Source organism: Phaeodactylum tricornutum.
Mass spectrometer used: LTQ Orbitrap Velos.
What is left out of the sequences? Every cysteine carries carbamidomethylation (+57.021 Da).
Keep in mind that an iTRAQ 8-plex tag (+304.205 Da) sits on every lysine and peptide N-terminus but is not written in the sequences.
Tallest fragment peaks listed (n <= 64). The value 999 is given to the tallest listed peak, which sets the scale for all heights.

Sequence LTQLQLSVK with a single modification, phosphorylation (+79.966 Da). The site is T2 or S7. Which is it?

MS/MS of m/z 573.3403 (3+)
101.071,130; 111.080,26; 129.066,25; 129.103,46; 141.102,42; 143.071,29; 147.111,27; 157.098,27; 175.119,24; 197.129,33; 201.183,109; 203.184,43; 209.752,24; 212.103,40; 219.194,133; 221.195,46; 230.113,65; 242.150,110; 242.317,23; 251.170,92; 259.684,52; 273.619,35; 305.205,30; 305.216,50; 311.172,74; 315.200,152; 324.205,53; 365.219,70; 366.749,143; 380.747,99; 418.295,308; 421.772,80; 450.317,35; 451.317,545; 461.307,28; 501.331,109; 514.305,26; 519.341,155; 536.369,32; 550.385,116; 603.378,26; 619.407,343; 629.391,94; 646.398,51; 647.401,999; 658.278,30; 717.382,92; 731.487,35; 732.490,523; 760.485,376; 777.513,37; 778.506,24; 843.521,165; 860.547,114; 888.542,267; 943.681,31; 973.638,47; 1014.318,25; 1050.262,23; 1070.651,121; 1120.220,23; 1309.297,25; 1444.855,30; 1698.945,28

The modification is placed on S7, which gives LTQLQLS[+79.9663]VK. Placement on S7 fits b3 at 647.401, b4 at 760.485 and b5 at 888.542; placement on T2 does not.

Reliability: 0.99
Ion assignments:
451.32,y1
550.39,y2
717.38,y3
418.30,b1
519.34,b2
647.40,b3
760.49,b4
888.54,b5
732.49,y4-H3PO4
366.75,y4-H3PO4^2
860.55,y5-H3PO4
973.64,y6-H3PO4
501.33,b2-H2O
629.39,b3-H2O
1070.65,b7-H3PO4
619.41,a3
212.10,TQ-H2O internal
230.11,TQ internal
242.15,QL internal
101.07,imm. Q
305.22,intact tag